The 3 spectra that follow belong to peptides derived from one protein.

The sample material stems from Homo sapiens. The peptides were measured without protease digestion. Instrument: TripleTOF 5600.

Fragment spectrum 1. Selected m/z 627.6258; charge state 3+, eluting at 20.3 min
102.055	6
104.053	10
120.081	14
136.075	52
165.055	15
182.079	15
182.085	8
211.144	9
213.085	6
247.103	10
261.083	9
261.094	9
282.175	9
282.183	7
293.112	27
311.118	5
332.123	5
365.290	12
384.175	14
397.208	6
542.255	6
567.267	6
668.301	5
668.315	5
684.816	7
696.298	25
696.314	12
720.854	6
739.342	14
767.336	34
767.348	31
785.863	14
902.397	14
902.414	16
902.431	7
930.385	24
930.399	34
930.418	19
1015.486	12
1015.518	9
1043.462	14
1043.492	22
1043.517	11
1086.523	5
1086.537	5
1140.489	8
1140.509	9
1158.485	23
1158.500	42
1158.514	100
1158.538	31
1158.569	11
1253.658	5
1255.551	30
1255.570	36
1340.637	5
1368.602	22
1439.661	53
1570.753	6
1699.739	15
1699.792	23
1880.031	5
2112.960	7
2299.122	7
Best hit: RHGSEEAYIDPIAMEY - 99%
Peak assignments: 1158.514 = b10, 136.075 = Imm-Y, 1255.570 = b11, 930.399 = b8, 767.348 = b7, 293.112 = y2-H2O, 696.298 = b6, 1699.792 = b15, 1043.492 = b9, 902.414 = a8, 182.079 = y1, 384.175 = b7²⁺, 785.863 = b14²⁺, 104.053 = Imm-M, 211.144 = internal-PI, 1140.509 = b10-H2O, 282.183 = internal-PIA, 397.208 = internal-DPIA, 102.055 = Imm-E, 213.085 = internal-DP, 567.267 = b5, 1570.753 = b14, 668.315 = a6, 311.118 = y2

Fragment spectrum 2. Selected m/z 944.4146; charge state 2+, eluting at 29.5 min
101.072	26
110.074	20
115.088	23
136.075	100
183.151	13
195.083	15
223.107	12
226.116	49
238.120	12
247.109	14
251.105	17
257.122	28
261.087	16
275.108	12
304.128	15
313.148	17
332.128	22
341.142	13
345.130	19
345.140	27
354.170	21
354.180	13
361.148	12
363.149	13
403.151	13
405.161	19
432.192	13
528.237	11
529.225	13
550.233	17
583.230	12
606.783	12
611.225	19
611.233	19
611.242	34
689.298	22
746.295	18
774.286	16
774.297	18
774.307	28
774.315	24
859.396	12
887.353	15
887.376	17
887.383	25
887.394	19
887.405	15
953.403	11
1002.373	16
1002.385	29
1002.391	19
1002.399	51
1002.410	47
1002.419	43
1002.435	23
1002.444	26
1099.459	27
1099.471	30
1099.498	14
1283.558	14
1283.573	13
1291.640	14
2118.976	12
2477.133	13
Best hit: HGSEEAYIDPIAMEYY - 99%
Peak assignments: 136.075 = Imm-Y, 1002.419 = b9, 611.242 = b6, 1099.471 = b10, 774.307 = b7, 345.140 = y2, 332.128 = internal-AME, 110.074 = Imm-H, 887.394 = b8, 550.233 = b10²⁺, 1283.573 = b12, 859.396 = a8, 606.783 = b11²⁺

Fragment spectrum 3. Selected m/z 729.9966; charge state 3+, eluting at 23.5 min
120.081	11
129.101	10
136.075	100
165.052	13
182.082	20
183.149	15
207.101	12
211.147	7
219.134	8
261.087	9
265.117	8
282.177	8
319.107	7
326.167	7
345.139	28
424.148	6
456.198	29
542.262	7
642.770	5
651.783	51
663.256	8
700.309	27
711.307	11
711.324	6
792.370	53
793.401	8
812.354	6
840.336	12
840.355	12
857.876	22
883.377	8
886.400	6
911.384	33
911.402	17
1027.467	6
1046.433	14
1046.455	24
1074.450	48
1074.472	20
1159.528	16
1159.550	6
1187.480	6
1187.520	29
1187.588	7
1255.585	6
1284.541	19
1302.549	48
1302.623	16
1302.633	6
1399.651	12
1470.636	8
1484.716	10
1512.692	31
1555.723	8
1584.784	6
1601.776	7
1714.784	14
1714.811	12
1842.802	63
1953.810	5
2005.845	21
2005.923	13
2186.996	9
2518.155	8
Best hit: GSRHGSEEAYIDPIAMEYY - 99%
Peak assignments: 136.075 = Imm-Y, 792.370 = b15²⁺, 651.783 = b12²⁺, 1302.549 = b12, 1074.450 = b10, 1512.692 = b14, 1187.520 = b11, 456.198 = b9²⁺, 345.139 = y2, 700.309 = b13²⁺, 1046.455 = a10, 857.876 = b16²⁺, 182.082 = y1, 1284.541 = b12-H2O, 911.402 = b9, 1714.784 = b16, 840.355 = b8, 1399.651 = b13, 261.087 = internal-ME, 282.177 = internal-PIA, 326.167 = internal-IDP, 542.262 = internal-PIAME, 424.148 = internal-MEY, 886.400 = y7, 812.354 = a8, 711.324 = b7, 642.770 = b12-H2O²⁺

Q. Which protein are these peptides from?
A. Linker for activation of T-cells family member 2 (LAT2, Q9GZY6).

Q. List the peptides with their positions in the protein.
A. GSRHGSEEAYIDPIAMEYY (101-119), RHGSEEAYIDPIAMEY (103-118), HGSEEAYIDPIAMEYY (104-119).

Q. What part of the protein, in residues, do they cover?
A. The covered part amounts to 19 of 243 residues (8%).